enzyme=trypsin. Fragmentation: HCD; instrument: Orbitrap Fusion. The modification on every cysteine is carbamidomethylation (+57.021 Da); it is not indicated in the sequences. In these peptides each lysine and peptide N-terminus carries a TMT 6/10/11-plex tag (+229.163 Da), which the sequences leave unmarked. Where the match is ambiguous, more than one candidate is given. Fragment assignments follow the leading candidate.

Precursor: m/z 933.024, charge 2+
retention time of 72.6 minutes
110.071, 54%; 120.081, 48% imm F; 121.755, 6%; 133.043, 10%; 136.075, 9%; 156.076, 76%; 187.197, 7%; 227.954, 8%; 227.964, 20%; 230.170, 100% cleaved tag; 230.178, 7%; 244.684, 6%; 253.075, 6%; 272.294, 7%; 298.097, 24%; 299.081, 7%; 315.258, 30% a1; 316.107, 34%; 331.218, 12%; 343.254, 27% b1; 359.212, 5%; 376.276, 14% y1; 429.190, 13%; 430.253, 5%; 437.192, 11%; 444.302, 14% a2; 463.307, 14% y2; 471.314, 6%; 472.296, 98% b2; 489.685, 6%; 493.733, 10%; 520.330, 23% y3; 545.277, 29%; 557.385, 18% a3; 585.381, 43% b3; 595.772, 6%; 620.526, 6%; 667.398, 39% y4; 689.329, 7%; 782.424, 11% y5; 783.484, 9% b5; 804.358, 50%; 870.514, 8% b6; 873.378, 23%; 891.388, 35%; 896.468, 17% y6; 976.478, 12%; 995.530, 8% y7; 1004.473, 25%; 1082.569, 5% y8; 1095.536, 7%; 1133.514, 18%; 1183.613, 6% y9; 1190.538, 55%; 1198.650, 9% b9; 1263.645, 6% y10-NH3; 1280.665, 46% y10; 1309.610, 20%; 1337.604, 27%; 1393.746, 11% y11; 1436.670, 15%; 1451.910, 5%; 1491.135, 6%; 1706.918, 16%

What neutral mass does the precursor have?
Computed: 1864.033 Da. Method: (m/z − 1.00728) × 2.

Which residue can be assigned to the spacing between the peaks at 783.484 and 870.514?
Gap: 87.030 | Match: serine (S) | Residue mass: 87.032

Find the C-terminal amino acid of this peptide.
The residue is lysine (K).

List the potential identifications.
IELPTSVNDFGSK, 0.99

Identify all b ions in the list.
b1, b2, b3, b5, b6 and b9.